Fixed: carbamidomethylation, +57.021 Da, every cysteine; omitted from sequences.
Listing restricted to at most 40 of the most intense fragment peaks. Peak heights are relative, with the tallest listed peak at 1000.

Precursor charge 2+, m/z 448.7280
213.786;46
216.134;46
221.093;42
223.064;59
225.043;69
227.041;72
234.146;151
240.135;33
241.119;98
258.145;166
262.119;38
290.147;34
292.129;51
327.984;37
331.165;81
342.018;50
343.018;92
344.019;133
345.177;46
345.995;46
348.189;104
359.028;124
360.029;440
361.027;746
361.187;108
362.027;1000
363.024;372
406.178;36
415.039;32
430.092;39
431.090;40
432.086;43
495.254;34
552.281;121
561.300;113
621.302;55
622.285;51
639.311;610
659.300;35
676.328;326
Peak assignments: 234.146 -> y2; 348.189 -> y3; 495.254 -> y4; 552.281 -> y5; 639.311 -> y6; 258.145 -> b2; 345.177 -> b3; 216.134 -> y2-H2O; 331.165 -> y3-NH3; 621.302 -> y6-H2O; 622.285 -> y6-NH3; 240.135 -> b2-H2O; 241.119 -> b2-NH3; 292.129 -> internal-SGF
Best match: GK(lac)SGFNSK (leaning, 75%)
Measured neutral mass: 895.441 Da

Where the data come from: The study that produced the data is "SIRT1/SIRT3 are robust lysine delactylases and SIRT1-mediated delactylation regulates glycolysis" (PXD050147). The origin of the sample is Homo sapiens. Sample conditions: strain: HepG2; material: cells; health: hepatoblastoma; genotype: SIRT1 knockout; extract: lysine lactylation peptide enrichment (pan anti-Kla). The proteins were cleaved with trypsin. Data were collected with HCD fragmentation on Q Exactive HF.